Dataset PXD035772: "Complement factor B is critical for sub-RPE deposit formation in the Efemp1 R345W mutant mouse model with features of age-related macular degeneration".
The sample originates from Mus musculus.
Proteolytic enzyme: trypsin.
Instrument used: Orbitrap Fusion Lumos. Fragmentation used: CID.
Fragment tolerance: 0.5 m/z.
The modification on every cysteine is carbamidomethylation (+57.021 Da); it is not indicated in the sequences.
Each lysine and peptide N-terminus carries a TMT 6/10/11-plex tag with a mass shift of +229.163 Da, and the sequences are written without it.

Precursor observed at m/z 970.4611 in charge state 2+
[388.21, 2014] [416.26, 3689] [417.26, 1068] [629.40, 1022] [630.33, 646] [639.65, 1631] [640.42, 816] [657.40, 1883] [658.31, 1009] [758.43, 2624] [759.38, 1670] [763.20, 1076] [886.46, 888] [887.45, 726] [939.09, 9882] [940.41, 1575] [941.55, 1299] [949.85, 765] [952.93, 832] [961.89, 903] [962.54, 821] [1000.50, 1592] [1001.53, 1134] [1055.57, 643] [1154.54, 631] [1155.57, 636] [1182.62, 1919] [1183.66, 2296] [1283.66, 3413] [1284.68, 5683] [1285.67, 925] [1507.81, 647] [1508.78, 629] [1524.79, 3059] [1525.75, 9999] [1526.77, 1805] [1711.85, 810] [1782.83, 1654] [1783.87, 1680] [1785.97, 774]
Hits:
  GEPGSPGENGAPGQM[Oxidation]GPR - 90%
Modifications: oxidation on M15 | Mass error: +1.0 ppm | Bond coverage: 5 of 17 | From protein: Collagen alpha-1(I) chain (Col1a1, P11087) | Neutral mass: 1938.908 Da | Order not fixed by the main ion series: G1-E2, P3-S5, P6-E8, G10-A11, P12-R18
Interpreted peaks:
[388.21, 2014] [a2] [416.26, 3689] [b2] [417.26, 1068] [b2+i] [629.40, 1022] [a5] [630.33, 646] [n/a] [639.65, 1631] [n/a] [640.42, 816] [n/a] [657.40, 1883] [b5] [658.31, 1009] [b5+i] [758.43, 2624] [y7] [759.38, 1670] [y7+i] [763.20, 1076] [y16^2] [886.46, 888] [y9] [887.45, 726] [n/a] [939.09, 9882] [n/a] [940.41, 1575] [b8] [941.55, 1299] [n/a] [949.85, 765] [n/a] [952.93, 832] [n/a] [961.89, 903] [n/a] [962.54, 821] [n/a] [1000.50, 1592] [y10] [1001.53, 1134] [y10+i] [1055.57, 643] [n/a] [1154.54, 631] [a11] [1155.57, 636] [n/a] [1182.62, 1919] [b11] [1183.66, 2296] [n/a] [1283.66, 3413] [y13] [1284.68, 5683] [n/a] [1285.67, 925] [n/a] [1507.81, 647] [y16-NH3] [1508.78, 629] [y16-NH3+i] [1524.79, 3059] [y16] [1525.75, 9999] [n/a] [1526.77, 1805] [n/a] [1711.85, 810] [n/a] [1782.83, 1654] [n/a] [1783.87, 1680] [n/a] [1785.97, 774] [n/a]